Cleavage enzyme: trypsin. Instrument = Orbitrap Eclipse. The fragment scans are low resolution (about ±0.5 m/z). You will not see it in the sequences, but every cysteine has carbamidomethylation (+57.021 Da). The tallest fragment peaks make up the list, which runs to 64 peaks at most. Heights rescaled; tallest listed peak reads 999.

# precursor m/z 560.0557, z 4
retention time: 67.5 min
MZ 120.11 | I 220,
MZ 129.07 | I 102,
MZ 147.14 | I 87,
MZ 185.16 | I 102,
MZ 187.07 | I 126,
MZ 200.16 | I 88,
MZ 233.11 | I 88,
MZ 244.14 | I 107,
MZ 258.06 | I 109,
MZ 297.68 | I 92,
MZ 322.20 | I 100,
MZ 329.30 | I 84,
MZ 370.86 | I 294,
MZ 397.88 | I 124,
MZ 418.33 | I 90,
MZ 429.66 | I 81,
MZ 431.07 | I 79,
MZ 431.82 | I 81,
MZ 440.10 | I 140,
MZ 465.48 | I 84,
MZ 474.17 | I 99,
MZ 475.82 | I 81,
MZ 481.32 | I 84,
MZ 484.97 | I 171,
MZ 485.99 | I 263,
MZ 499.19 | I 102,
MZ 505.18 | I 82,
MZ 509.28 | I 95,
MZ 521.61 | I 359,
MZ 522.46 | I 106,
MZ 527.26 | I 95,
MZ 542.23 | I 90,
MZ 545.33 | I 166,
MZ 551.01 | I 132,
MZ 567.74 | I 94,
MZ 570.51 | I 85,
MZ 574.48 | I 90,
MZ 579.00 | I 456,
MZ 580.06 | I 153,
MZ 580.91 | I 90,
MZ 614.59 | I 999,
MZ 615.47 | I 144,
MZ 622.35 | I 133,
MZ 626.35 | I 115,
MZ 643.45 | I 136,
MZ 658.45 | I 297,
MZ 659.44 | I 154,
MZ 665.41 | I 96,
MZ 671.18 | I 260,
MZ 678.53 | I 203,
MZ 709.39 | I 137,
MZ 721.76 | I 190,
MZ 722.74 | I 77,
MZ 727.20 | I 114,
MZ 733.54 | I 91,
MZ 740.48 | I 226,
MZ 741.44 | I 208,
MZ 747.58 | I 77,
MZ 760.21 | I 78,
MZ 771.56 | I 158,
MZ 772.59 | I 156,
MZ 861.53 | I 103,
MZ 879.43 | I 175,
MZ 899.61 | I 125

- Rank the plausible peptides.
    AQTHALSSTLADAAQILQNRK, probability 0.99

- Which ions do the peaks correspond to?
  129.07: y1-H2O | 147.14: y1 | 200.16: b2 | 485.99: y8^2+ | 509.28: b5 | 521.61: y9^2+ | 545.33: y4 | 579.00: y10^2+ | 614.59: y11^2+ | 622.35: b6 | 658.45: y5 | 659.44: y5 13C | 671.18: y12^2+ | 709.39: b7 | 771.56: y6 | 879.43: b9-H2O | 899.61: y7

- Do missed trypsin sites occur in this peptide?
  Number missed: 1, directly after R20.

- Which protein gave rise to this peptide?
  ABC transporter transmembrane region domain-containing protein (TGME49_263740, S8GDA4), residues 531 to 551.

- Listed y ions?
  y1, y4, y5, y6, y7, y8, y9, y10, y11 and y12.

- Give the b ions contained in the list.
  b2, b5, b6 and b7.